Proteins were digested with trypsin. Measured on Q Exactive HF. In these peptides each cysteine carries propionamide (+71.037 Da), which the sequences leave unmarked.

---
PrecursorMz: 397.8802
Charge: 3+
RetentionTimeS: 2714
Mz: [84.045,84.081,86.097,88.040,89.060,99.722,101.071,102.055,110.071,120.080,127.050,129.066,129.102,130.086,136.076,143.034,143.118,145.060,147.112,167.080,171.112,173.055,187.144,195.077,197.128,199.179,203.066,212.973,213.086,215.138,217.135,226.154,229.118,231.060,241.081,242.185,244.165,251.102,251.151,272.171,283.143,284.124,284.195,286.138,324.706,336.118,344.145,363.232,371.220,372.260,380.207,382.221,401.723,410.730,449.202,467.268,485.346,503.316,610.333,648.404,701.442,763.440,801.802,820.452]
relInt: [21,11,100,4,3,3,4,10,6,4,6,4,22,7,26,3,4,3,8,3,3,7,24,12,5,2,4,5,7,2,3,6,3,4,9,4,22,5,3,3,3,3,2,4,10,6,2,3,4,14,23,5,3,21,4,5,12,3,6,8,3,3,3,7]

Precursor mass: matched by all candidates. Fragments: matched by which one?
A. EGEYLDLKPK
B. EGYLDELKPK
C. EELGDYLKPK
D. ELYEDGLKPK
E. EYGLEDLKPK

C = EELGDYLKPK. Matched b and y ions stand at 4 for A, 4 for B, 11 for C, 4 for D and 4 for E.

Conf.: high
Annotation:
147.112: y1 +K
244.165: y2 +P
372.260: y3 +K
485.346: y4 +L
648.404: y5 +Y
324.706: y5^2+
763.440: y6 +D
382.221: y6^2+
820.452: y7 +G
410.730: y7^2+
467.268: y8^2+ +L
129.102: y1-H2O
130.086: y1-NH3
226.154: y2-H2O
401.723: y7-H2O^2+
241.081: b2-H2O
102.055: a1
143.118: internal-LG-CO
145.060: internal-GD-CO
171.112: internal-LG
173.055: internal-GD
242.185: internal-LK
286.138: internal-LGD
336.118: internal-GDY
449.202: internal-LGDY
84.045: immonium E-H2O
84.081: immonium K-NH3
86.097: immonium L/I
88.040: immonium D
136.076: immonium Y